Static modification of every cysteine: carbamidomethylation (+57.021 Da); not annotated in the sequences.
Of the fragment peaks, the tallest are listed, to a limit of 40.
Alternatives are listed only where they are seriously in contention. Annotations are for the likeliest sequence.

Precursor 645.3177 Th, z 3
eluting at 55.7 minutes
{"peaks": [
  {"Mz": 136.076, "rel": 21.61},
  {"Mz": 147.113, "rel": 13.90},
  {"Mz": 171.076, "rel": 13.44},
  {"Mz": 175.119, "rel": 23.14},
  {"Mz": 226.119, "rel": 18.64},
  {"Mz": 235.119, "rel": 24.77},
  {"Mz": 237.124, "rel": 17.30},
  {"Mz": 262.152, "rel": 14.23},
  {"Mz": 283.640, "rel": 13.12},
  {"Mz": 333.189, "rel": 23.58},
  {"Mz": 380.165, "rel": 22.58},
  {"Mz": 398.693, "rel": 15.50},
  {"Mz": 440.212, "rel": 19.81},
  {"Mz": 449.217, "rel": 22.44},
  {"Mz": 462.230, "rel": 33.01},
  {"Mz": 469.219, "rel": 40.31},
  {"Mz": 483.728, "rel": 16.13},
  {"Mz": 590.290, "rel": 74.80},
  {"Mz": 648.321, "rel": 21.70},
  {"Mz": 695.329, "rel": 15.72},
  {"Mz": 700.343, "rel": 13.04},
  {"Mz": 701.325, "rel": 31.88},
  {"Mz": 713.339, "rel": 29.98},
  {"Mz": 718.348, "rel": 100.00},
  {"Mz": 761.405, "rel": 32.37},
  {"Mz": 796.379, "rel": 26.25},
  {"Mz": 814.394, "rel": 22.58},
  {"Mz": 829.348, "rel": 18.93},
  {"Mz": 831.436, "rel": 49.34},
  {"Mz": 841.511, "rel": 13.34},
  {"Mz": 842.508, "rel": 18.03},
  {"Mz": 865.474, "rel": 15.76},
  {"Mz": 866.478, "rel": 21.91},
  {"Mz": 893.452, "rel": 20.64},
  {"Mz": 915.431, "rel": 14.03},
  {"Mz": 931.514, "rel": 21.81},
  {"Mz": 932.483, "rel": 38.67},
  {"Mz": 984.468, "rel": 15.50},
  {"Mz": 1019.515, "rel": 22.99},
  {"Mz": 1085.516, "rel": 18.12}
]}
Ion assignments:
y1	175.12
y2	262.15
y3	333.19
y4	462.23
y5	590.29
y6	718.35
y7	831.44
y8	932.48
y9	1019.52
b2	235.12
b4	469.22
b5(2+)	283.64
b6	713.34
b7	814.39
b8	915.43
y6-18	700.34
y6-17	701.33
b6-18	695.33
b7-18	796.38
b7-18(2+)	398.69
b8-18(2+)	449.22
b9-18	984.47
b10-18	1085.52
Imm-Y	136.08
Best hit: HPYAPFTTSTLQQEASR
Reliability: 0.99
Chemical formula: C85H128N24O28
Cleavages seen: 14 of 16
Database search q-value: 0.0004
Measured neutral mass: 1932.931 Da
Residues whose order the peaks leave open: H1-P2, Y3-A4

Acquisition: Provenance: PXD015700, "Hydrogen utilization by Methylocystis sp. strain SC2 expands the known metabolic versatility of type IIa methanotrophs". Sample species: Methylocystis hydrogenophila. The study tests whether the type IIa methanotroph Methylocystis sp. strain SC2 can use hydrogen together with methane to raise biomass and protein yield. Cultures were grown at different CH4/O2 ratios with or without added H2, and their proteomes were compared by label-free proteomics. Sample details: strain: SC2; material: cells. Proteolytic enzyme: trypsin. Acquisition was done on Q Exactive.